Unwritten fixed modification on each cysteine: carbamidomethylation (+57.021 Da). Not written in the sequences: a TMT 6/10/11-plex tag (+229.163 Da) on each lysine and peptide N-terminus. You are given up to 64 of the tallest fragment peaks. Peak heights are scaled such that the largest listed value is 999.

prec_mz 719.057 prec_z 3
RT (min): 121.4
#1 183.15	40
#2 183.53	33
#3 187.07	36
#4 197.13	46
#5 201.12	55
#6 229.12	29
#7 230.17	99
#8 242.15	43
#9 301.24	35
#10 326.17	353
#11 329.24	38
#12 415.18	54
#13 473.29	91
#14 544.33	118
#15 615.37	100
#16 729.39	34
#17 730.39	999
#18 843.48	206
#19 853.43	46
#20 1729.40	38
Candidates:
1. VGSAADIPLDIGELDLSQL [fairly high, 90%]
PTMs: only the fixed ones | Monoisotopic mass: 2154.1623 Da | Intensity explained: 90% | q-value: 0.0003 | From protein: Filamin-A isoform X1 (flna, A0A8M3AYA1) | Position in protein: 1871-1889 | Species: Danio rerio | Measured neutral mass: 2154.149 Da | Cleavage: one end was not made by the enzyme
Labelled peaks:
| m/z | ion |
|---|---|
| 329.24 | b1 |
| 473.29 | b3 |
| 544.33 | b4 |
| 615.37 | b5 |
| 730.39 | b6 |
| 843.48 | b7 |
| 242.15 | y2-H2O |
| 301.24 | a1 |
| 187.07 | internal AD |
| 201.12 | internal LS |
| 229.12 | internal DI |
| 326.17 | internal DIP |
| 415.18 | internal DIGE |
| 230.17 | cleaved tag |

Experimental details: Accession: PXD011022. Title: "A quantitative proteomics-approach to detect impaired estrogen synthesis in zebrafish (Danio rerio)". Species sampled: Danio rerio. Recorded for this sample: material: liver; time: 21 days exposure. Digested with trypsin. The peptides were measured on Q Exactive.